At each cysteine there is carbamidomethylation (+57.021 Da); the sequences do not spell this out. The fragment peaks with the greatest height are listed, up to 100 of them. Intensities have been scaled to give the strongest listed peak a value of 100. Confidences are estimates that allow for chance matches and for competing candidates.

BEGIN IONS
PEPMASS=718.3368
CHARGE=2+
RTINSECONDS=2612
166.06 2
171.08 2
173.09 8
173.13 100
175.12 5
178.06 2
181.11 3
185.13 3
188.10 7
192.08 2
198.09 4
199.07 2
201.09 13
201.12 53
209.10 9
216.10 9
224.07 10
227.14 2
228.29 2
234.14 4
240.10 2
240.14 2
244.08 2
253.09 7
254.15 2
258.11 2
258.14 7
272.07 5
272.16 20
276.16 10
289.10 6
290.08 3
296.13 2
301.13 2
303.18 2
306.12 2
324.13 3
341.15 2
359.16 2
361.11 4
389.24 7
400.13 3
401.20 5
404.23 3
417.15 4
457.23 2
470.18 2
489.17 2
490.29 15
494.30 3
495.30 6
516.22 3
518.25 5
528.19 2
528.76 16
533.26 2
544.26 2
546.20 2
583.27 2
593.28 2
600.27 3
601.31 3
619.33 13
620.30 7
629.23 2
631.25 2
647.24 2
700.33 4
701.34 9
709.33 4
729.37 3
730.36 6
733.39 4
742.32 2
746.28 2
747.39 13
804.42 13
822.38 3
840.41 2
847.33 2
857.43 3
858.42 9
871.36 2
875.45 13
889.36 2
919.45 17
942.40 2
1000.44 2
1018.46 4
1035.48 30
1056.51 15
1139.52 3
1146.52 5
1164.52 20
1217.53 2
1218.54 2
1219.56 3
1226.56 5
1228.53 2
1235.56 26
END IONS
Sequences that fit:
1. SLAECQQETLEK [90%]
Formula: C58H98N16O24S
Error: -4.9 ppm
Share of listed intensity explained: 63%
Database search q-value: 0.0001
Source protein: CRAL-TRIO domain-containing protein (A0A8R1WF07)
Residues: 245-256
Neutral mass: 1434.659 Da
What each peak is: y2 (276.16), y3 (389.24), y4 (490.29), y5 (619.33), y6 (747.39), y7 (875.45), y8 (1035.48), y8(2+) (518.25), y9 (1164.52), y10 (1235.56), b2 (201.12), b3 (272.16), b4 (401.20), y2-18 (258.14), y6-18 (729.37), y6-17 (730.36), y7-18 (857.43), y7-17 (858.42), y8-17 (1018.46), y9-18 (1146.52), y10-17 (1218.54), b3-18 (254.15), a2 (173.13), precursor-18(2+) (709.33), int AE-28 (173.09), int LA (185.13), int AE (201.09), int QE-18 (240.10), int QE (258.11), int EC-18 (272.07), int CQ (289.10), int EC (290.08), int QET-18 (341.15), int QET (359.16), int CQQ (417.15), int AECQ (489.17), int ECQQ (546.20)
Further peaks fit a co-eluting peptide: AHSSMVGEGFEQR, 2+, precursor 717.82. Ions: y1 (175.12), b2 (209.10), b3 (296.13), y2 (303.18), y7 (822.38), y10 (1139.52), y11 (1226.56)

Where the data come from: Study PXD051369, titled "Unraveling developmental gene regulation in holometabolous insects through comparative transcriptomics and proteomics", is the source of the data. The material is from Bombyx mori. The sample: material: whole animal; time: egg, freshly laid (white); stage: egg. Proteolysis was carried out with trypsin. Spectra were recorded on Orbitrap Exploris 480 using HCD fragmentation.